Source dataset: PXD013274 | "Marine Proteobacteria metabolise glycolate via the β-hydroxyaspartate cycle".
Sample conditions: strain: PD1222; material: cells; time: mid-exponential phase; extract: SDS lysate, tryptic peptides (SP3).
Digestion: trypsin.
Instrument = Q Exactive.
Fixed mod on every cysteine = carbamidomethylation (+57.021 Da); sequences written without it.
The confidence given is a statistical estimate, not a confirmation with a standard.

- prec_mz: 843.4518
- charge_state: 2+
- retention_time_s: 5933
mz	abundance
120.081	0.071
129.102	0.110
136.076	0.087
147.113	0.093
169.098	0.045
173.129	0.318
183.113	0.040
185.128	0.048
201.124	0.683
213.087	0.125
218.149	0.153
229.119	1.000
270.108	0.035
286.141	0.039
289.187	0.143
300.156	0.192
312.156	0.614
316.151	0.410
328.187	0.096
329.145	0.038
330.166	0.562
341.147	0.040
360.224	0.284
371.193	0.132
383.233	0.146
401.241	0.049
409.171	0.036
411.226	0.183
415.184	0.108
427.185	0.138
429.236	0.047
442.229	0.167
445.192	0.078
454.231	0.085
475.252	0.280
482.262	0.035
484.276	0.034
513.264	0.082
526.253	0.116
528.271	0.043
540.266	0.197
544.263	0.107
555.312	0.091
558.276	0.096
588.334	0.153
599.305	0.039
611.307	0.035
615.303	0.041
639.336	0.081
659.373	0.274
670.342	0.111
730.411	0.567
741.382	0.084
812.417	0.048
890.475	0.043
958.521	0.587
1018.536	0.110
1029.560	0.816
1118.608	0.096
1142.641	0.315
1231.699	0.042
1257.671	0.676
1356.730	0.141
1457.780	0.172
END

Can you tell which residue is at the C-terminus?
It is lysine (K).

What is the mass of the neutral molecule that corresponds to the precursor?
(m/z − 1.00728) × 2 = 1684.889 Da.

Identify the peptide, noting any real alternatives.
1) VETVDLADIAALDAAAK (0.99)

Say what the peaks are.
y1-H2O = 129.102, y1 = 147.113, internal LA = 185.128, a2 = 201.124, y2 = 218.149, b2 = 229.119, y3 = 289.187, internal DLA = 300.156, b3-H2O = 312.156, internal TVD = 316.151, internal VDL = 328.187, internal DAAA = 329.145, b3 = 330.166, y4 = 360.224, internal ADIA = 371.193, a4 = 401.241, b4-H2O = 411.226, internal DLAD = 415.184, b4 = 429.236, internal ETVD = 445.192, y5 = 475.252, b5-H2O = 526.253, b5 = 544.263, y6 = 588.334, b6-H2O = 639.336, y7 = 659.373, y8 = 730.411, y10 = 958.521, y11 = 1029.560, y12 = 1142.641, y13 = 1257.671, y14 = 1356.730, y15 = 1457.780